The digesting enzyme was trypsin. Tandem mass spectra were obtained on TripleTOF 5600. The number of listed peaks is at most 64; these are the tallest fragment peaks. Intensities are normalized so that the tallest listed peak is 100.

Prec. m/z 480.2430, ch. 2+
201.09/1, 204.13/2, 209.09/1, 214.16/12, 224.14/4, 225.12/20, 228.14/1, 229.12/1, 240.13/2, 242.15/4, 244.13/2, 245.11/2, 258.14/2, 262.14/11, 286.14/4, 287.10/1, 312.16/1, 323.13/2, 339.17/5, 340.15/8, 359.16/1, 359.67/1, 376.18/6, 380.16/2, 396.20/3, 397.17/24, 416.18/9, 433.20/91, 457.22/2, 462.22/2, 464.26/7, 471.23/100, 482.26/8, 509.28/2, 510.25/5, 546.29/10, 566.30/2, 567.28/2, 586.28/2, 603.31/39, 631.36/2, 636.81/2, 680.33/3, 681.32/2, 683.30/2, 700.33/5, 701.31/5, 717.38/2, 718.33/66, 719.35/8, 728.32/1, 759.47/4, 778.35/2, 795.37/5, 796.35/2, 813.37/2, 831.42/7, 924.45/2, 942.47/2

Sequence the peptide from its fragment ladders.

Precursor neutral mass is 958.471 Da (m/z 480.2430, charge state 2+).

y ions: C-terminus first, starting mass water plus a proton (19.018):
y2 262.14: +243.12 = a gap, perhaps D + K, or R + S
y3 376.18: +114.04 = N
y4 433.20: +57.02 = G
y5 546.29: +113.09 = L/I
y6 603.31: +57.02 = G
y7 718.33: +115.02 = D
y8 831.42: +113.09 = L/I
MH+ - last y ion: 128.06 = Q

We read the b series from the N-terminus, starting from a proton (1.007):
b2 242.15: +241.14 = a gap, perhaps L/I + Q
b? 813.37: +571.22 = a gap, left open
MH+ minus water minus the last b ion: 128.10 = K

The complement of y 262.14 lies 115.02 from b 813.37: D

Matched to QLDGLGNDK, 958.472 Da calc. The ladders do not distinguish L from I.

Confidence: 99%
Assignments:
262.14 → y2
376.18 → y3
433.20 → y4
546.29 → y5
603.31 → y6
718.33 → y7
359.67 → y7^2
831.42 → y8
242.15 → b2
813.37 → b8
244.13 → y2-18
245.11 → y2-17
359.16 → y3-17
416.18 → y4-17
586.28 → y6-17
700.33 → y7-18
701.31 → y7-17
224.14 → b2-18
225.12 → b2-17
339.17 → b3-18
340.15 → b3-17
397.17 → b4-17
509.28 → b5-18
510.25 → b5-17
566.30 → b6-18
567.28 → b6-17
680.33 → b7-18
681.32 → b7-17
795.37 → b8-18
796.35 → b8-17
214.16 → a2
471.23 → p-18^2
228.14 → int GLG
229.12 → int LD
286.14 → int LDG